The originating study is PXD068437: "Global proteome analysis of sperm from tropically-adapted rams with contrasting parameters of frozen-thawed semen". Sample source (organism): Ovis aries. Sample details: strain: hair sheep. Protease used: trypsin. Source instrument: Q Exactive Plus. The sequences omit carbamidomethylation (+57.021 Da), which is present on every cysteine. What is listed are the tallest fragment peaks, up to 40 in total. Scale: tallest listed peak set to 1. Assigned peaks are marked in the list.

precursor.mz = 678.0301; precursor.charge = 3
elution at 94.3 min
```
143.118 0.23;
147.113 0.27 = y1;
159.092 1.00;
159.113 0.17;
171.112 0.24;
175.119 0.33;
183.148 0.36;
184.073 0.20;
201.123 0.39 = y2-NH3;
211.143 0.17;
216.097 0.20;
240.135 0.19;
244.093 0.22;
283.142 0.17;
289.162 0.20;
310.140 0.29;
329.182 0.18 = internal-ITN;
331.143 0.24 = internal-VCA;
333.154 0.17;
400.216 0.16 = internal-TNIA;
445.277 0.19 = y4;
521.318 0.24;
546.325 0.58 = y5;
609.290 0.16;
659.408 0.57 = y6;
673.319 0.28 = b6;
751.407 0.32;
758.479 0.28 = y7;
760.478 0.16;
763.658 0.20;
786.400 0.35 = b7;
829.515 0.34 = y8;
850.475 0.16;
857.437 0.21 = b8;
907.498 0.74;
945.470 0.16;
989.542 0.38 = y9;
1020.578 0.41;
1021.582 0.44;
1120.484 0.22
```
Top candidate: SDNKEVLASVCAVITNIAK
Confidence: secure, 99%
Modified residues: only the fixed ones
Calculated mass: 2031.0670 Da
Cleavages seen: 10 of 18
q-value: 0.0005